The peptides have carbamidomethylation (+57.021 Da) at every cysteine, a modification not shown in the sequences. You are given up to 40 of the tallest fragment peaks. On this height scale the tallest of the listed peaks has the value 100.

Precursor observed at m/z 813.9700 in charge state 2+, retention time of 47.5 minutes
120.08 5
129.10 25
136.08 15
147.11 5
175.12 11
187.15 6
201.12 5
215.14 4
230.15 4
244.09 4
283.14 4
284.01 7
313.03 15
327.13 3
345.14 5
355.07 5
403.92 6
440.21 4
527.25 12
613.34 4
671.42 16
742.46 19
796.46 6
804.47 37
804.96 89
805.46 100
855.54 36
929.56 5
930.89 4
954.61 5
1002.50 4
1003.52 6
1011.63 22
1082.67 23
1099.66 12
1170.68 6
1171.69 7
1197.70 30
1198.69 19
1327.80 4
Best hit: QATKDAGVIAGLNVLR isolated at M+1
Posterior probability: 90%
Modified residues: none
Formula: C70H124N22O22
Theoretical neutral mass: 1624.9261 Da
Stretches of unproven order: Q1-K4, G11-L15
Assigned peaks: 175.12 y1; 230.15 internal TK; 244.09 internal DAG; 283.14 b3-H2O; 527.25 b5-NH3; 671.42 y6; 742.46 y7; 804.47 parent-H2O++; 804.96 parent-NH3++; 805.46 parent-NH3++ isotope; 855.54 y8; 954.61 y9; 1011.63 y10; 1082.67 y11; 1197.70 y12

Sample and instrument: Organism: Homo sapiens. The proteins were cleaved with trypsin. Peptides were fragmented with HCD.